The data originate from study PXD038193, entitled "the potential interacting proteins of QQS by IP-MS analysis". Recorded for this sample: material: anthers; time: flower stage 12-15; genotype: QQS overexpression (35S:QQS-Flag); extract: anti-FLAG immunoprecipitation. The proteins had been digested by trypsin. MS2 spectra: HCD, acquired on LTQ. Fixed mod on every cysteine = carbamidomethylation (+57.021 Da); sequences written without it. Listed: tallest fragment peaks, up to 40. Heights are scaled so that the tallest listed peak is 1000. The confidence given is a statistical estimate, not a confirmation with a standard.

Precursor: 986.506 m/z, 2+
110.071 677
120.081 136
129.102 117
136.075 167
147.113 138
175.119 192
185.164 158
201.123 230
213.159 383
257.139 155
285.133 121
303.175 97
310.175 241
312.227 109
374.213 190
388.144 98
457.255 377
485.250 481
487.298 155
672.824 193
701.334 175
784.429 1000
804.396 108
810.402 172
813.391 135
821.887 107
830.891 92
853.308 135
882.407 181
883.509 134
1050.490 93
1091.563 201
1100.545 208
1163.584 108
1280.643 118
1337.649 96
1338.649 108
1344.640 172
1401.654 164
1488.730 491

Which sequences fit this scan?
VLVTGTGPM[Oxidation]GCVPAELAQR
Posterior probability: 0.99

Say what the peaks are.
y1 = 175.119 | y2 = 303.175 | y3 = 374.213 | y4 = 487.298 | y7 = 784.429 | y10 = 1100.545 | y12 = 1344.640 | y12++ = 672.824 | y13 = 1401.654 | y13++ = 701.334 | y16++ = 830.891 | b2 = 213.159 | b3 = 312.227 | y12-CH4SO = 1280.643 | y16-H2O++ = 821.887 | b14-H2O = 1338.649 | a2 = 185.164 | VT internal = 201.123

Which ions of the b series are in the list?
b2 and b3.

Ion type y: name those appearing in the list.
y1, y2, y3, y4, y7, y10, y12, y13 and y16.